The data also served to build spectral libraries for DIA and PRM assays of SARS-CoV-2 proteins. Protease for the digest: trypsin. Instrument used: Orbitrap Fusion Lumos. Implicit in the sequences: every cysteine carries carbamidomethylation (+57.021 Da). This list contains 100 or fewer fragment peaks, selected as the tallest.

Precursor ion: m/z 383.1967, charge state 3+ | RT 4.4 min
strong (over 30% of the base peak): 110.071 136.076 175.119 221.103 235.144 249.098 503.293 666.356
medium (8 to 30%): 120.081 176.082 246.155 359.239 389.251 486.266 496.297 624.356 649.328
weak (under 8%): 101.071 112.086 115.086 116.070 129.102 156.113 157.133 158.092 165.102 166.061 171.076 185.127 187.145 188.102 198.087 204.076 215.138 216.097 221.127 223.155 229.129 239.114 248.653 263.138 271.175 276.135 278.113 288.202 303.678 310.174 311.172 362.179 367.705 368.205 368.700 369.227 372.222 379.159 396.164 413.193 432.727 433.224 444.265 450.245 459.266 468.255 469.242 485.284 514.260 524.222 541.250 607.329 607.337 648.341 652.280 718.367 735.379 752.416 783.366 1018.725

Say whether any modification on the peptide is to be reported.
Modified: yes (cyclisation to pyroglutamate on the N-terminus).

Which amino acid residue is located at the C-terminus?
That is arginine (R).

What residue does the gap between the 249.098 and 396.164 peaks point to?
That is a gap of 147.066, so it matches phenylalanine (F) (residue mass 147.068).

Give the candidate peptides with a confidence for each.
{"(-17.03)-QHFQQHLAR": 0.99}

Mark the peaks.
immonium Q 101.071, immonium H 110.071, immonium R-17 112.086, immonium F 120.081, y(1)-17 158.092, y(1) 175.119, a(2) 221.103, y(2)-17 229.129, y(2) 246.155, y(4)(2+) 248.653, b(2) 249.098, y(3) 359.239, b(3) 396.164, int HFQ 413.193, y(7)(2+) 450.245, y(4) 496.297, b(4) 524.222, int HFQQ 541.250, y(5)-17 607.329, y(5) 624.356, b(5) 652.280, y(6) 752.416

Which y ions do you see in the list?
y1, y2, y3, y4, y5, y6 and y7.

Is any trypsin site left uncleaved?
Missed sites: 0.

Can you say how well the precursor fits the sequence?
theoretical_mz=383.1967; error=0.0 ppm.